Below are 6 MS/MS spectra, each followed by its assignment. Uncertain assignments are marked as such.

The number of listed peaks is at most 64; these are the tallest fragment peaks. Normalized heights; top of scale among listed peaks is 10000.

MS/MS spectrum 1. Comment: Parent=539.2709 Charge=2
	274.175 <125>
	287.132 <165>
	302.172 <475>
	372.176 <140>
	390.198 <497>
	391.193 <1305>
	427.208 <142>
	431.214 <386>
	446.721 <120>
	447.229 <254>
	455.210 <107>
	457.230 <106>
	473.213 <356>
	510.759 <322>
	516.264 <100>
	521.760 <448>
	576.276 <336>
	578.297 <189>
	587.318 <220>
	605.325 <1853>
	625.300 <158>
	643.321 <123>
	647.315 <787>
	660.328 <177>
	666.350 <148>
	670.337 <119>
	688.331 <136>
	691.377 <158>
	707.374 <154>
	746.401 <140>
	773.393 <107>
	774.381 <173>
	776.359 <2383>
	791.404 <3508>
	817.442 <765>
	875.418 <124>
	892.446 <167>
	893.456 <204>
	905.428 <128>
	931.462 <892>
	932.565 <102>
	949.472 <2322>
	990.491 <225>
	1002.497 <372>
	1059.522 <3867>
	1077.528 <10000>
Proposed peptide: GAGTWK[+86.0368]SER (80%)
Interpreted peaks: 287.132 (b4), 391.193 (y3), 431.214 (internal K[+86.0368]SE), 455.210 (b5-H2O), 473.213 (b5), 510.759 (y8++), 587.318 (y4-H2O), 605.325 (y4), 773.393 (y5-H2O), 774.381 (b7), 791.404 (y5), 875.418 (y6-NH3), 892.446 (y6), 931.462 (y7-H2O), 949.472 (y7), 1002.497 (y8-H2O), 1077.528 (p)

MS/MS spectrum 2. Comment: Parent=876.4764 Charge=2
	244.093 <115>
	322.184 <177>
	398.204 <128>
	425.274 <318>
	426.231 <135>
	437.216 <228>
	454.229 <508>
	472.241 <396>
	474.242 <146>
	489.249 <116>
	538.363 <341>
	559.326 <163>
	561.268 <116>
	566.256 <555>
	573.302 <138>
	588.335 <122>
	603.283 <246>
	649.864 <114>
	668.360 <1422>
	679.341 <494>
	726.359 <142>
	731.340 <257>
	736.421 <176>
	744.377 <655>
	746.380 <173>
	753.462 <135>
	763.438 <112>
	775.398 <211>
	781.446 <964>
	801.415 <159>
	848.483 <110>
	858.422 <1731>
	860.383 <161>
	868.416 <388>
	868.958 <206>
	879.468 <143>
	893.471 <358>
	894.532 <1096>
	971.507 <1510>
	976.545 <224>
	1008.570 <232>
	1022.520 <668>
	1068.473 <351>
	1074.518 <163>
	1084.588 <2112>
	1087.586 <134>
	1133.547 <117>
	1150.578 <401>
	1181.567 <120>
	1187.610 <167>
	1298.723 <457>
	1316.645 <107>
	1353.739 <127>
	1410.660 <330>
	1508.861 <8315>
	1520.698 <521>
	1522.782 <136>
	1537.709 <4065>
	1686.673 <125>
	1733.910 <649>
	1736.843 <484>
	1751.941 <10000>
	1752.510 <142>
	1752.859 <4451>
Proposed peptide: DQPLK[+86.0368]ILNPEEIEK (40%)
Interpreted peaks: 244.093 (b2), 425.274 (internal PLK[+86.0368]), 454.229 (b4), 538.363 (internal PLK[+86.0368]I), 649.864 (y10++), 668.360 (b5), 726.359 (y6-H2O), 744.377 (y6), 763.438 (b6-H2O), 781.446 (b6), 858.422 (y7), 894.532 (b7), 971.507 (y8), 1008.570 (b8), 1084.588 (y9), 1298.723 (y10), 1508.861 (y12), 1751.941 (p)

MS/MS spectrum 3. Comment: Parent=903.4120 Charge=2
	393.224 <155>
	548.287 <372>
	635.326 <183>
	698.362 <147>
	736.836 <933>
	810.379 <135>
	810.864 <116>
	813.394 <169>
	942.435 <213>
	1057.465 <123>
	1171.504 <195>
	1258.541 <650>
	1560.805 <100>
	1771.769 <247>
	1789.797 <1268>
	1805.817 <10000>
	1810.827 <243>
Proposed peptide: WFK[+86.0368]SNDEDSFAFAR (90%)
Calculated monoisotopic mass: 1804.8057 Da | Share of listed intensity explained: 87% | Protein: Cystathionine beta-synthase (Cbs, Q91WT9) | Position in protein: 320-333
Interpreted peaks: 393.224 (y3), 548.287 (b3), 635.326 (b4), 698.362 (y6), 736.836 (y12++), 810.379 (y13++), 813.394 (y7), 942.435 (y8), 1057.465 (y9), 1171.504 (y10), 1258.541 (y11), 1805.817 (p)

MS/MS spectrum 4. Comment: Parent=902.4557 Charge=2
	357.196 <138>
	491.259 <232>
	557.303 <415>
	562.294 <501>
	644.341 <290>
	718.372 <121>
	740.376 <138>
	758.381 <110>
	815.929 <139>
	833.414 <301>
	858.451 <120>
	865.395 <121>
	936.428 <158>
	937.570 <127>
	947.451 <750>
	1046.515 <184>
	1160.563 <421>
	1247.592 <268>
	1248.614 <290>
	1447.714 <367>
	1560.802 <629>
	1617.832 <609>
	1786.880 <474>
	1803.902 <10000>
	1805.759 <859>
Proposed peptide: GWLK[+72.0211]SNVNDGVAQSTR (90%)
Calculated monoisotopic mass: 1802.8911 Da | Share of listed intensity explained: 84% | Protein: Triosephosphate isomerase (Tpi1, P17751) | Position in protein: 191-206
Interpreted peaks: 357.196 (b3), 491.259 (y4), 557.303 (b4), 562.294 (y5), 644.341 (b5), 718.372 (y7), 740.376 (b6-H2O), 758.381 (b6), 833.414 (y8), 947.451 (y9), 1046.515 (y10), 1160.563 (y11), 1247.592 (y12), 1447.714 (y13), 1560.802 (y14), 1803.902 (p)

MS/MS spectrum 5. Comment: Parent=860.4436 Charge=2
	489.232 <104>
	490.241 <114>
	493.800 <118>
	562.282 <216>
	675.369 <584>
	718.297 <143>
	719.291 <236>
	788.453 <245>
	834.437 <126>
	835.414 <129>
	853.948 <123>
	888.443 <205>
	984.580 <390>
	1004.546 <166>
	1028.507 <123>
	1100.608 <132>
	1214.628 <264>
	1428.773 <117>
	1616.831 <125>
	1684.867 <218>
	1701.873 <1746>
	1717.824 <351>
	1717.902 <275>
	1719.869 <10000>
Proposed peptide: QYK[+86.0368]DDPVILENTAK (40%)
Interpreted peaks: 489.232 (b3-NH3), 562.282 (y5), 675.369 (y6), 718.297 (b5-H2O), 719.291 (b5-NH3), 788.453 (y7), 984.580 (y9), 1028.507 (b8-NH3), 1214.628 (y11), 1428.773 (y12)

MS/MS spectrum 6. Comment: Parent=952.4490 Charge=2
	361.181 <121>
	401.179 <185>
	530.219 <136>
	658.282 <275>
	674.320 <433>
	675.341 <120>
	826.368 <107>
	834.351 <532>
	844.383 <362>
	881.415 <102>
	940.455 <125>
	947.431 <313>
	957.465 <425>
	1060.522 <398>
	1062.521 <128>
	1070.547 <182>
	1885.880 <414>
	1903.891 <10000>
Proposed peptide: SGQQEGAK[+58.0055]LLC[+57.0215]GGGAAADR (40%)
Interpreted peaks: 361.181 (y3), 401.179 (b4), 530.219 (b5), 658.282 (b7), 674.320 (y8), 826.368 (b8-H2O), 834.351 (y9), 844.383 (b8), 947.431 (y10), 957.465 (b9), 1060.522 (y11), 1070.547 (b10), 1903.891 (p)

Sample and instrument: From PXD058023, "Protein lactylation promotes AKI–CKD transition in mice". The sample was prepared from Mus musculus. The protease used was trypsin. Mass spectrometer: timsTOF Pro. Fragments with a clear isotope pattern were recalculated as singly charged ions.